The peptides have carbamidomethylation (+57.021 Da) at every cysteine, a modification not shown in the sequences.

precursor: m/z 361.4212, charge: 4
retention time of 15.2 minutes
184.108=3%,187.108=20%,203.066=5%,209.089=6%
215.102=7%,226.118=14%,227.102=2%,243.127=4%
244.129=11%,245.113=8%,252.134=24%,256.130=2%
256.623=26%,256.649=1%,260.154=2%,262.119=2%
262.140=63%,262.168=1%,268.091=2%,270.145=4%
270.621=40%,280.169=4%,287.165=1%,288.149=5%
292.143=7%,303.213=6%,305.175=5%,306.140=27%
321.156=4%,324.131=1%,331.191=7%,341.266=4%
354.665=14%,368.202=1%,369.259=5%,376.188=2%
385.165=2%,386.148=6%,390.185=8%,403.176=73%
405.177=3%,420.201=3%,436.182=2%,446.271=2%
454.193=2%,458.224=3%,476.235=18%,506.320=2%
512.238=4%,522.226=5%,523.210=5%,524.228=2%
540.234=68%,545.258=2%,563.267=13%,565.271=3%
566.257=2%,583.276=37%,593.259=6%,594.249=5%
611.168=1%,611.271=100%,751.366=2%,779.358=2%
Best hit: RMDHAPATSDVDK (90%)
Monoisotopic mass: 1441.6620 Da
Mass error: -4.3 ppm
Intensity explained: 82%
Bonds covered: 9 of 12
From protein: Putative 40S ribosomal protein S17 (LMXM_28_2555, E9B078)
Position in protein: 81-93
Taxon: Leishmania mexicana
Order not shown by the fragments: R1-M2, D10-V11, D12-K13
Marked peaks: 187.108 = internal DV-CO; 203.066 = internal SD; 215.102 = internal DV; 244.129 = y2-H2O; 245.113 = y2-NH3; 252.134 = internal PAT-H2O; 260.154 = a2; 262.140 = y2; 270.145 = internal PAT; 270.621 = b4 2+; 288.149 = b2; 306.140 = b5 2+; 324.131 = internal DHA; 354.665 = b6 2+; 385.165 = b3-H2O; 386.148 = b3-NH3; 390.185 = b7 2+; 403.176 = b3; 458.224 = y4-H2O; 476.235 = y4; 512.238 = y10-NH3 2+; 522.226 = b4-H2O; 523.210 = b4-NH3; 540.234 = b4; 545.258 = y5-H2O; 563.267 = y5; 583.276 = a5; 593.259 = b5-H2O; 594.249 = b5-NH3; 611.271 = b5; 751.366 = a7; 779.358 = b7

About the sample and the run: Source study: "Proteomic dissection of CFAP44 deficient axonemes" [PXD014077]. Derived from Leishmania mexicana MHOM/GT/2001/U1103. Recorded for this sample: strain: MHOM/GT/2001/U1103 Cas9 T7; material: flagellar skeletons (axonemes) of promastigotes; genotype: parental (Cas9 T7); extract: detergent- and salt-insoluble flagellar skeleton fraction. Cleavage enzyme: trypsin. Spectra from Q Exactive, fragmentation method HCD.